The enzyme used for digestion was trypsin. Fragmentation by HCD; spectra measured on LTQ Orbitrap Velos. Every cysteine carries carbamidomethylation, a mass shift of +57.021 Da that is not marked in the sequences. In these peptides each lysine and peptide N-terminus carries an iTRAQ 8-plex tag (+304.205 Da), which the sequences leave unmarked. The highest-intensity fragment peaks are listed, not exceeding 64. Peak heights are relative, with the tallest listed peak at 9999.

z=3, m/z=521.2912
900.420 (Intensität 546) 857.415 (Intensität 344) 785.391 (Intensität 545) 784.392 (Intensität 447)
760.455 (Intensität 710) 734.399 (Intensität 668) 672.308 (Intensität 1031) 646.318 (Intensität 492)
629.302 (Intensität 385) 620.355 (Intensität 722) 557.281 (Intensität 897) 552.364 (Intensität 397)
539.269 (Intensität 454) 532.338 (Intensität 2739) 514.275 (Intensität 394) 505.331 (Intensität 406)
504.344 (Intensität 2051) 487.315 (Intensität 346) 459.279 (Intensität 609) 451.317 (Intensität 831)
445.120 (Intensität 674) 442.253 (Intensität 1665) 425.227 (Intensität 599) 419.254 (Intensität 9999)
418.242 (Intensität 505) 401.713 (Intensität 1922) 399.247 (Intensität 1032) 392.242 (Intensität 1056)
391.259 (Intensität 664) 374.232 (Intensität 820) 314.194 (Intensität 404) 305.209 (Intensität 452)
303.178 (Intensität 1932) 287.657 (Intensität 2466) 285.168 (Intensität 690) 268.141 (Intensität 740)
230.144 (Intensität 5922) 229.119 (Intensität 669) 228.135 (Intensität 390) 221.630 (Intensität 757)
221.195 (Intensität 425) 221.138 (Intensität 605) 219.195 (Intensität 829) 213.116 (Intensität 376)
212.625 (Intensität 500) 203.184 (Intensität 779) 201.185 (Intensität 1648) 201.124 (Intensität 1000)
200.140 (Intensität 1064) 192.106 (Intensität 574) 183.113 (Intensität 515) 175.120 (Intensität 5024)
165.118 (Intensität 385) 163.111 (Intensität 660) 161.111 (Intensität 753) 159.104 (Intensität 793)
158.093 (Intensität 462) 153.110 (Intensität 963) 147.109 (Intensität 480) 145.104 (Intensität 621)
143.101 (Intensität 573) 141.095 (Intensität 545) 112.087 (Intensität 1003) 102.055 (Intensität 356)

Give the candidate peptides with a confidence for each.
NLIDLDDQRR
Chance of being right: 99%

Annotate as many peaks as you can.
175.120,y1+
459.279,y3+
230.144,y3++
287.657,y4++
401.713,y6++
419.254,b1+
532.338,b2+
760.455,b4+
158.093,y1-NH3+
314.194,y2-NH3+
442.253,y3-NH3+
221.630,y3-NH3++
557.281,y4-NH3+
672.308,y5-NH3+
785.391,y6-NH3+
900.420,y7-NH3+
391.259,a1+
504.344,a2+
201.124,int ID-CO
229.119,int ID
285.168,int QR
112.087,Imm-R-NH3
305.209,cleaved tag

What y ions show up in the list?
y1, y3, y4 and y6.

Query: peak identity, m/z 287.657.
Ion y4++ is the peak at m/z 287.657: the last 4 residues (DQRR), charge 2+.